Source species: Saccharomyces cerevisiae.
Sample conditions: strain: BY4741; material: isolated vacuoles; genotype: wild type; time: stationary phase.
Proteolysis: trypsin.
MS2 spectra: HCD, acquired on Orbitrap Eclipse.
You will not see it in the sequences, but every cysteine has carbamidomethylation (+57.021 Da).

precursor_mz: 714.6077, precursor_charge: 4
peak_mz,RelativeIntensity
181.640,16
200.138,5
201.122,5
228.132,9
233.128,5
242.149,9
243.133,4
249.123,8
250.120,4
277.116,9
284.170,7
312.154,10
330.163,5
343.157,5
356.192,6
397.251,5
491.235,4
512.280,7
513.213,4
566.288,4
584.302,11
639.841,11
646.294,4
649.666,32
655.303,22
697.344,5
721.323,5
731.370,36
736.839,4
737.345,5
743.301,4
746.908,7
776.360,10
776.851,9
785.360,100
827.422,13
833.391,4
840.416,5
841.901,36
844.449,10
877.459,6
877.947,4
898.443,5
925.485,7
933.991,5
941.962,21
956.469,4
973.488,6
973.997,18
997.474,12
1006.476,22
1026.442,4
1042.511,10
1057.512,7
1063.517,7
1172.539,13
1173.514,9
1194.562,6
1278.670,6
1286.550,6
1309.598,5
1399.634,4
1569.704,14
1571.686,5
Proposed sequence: LQNLDFIESIIPYHDTELSDDLHK
Chance of being right: 99%
Modified residues: none | Calculated monoisotopic mass: 2854.4025 Da | Error: -0.3 ppm | Matched intensity: 70% | Bonds covered: 18 of 23 | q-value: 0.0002 | Source protein: Increased sodium tolerance protein 2 (IST2, P38250) | Specificity: one end was not made by the enzyme
What each peak is: 200.14 = NL-CO internal; 201.12 = SI internal; 228.13 = NL internal; 242.15 = b(2); 243.13 = IE internal; 284.17 = y(2); 312.15 = IES-H2O internal; 330.16 = IES internal; 343.16 = NLD internal; 356.19 = b(3); 397.25 = y(3); 512.28 = y(4); 566.29 = b(5)-H2O; 584.30 = b(5); 646.29 = y(11)-H2O++; 655.30 = y(11)++; 731.37 = b(6); 736.84 = y(12)++; 737.35 = y(12)++ isotope; 743.30 = PYHDTE internal; 776.36 = y(13)-H2O++; 776.85 = y(13)-NH3++; 785.36 = y(13)++; 827.42 = y(7); 833.39 = y(14)-NH3++; 841.90 = y(14)++; 844.45 = b(7); 898.44 = y(15)++; 941.96 = y(16)++; 956.47 = y(8); 973.49 = b(8); 997.47 = y(17)-H2O++; 1006.48 = y(17)++; 1042.51 = b(9)-H2O; 1057.51 = y(9); 1172.54 = y(10); 1309.60 = y(11); 1569.70 = y(13)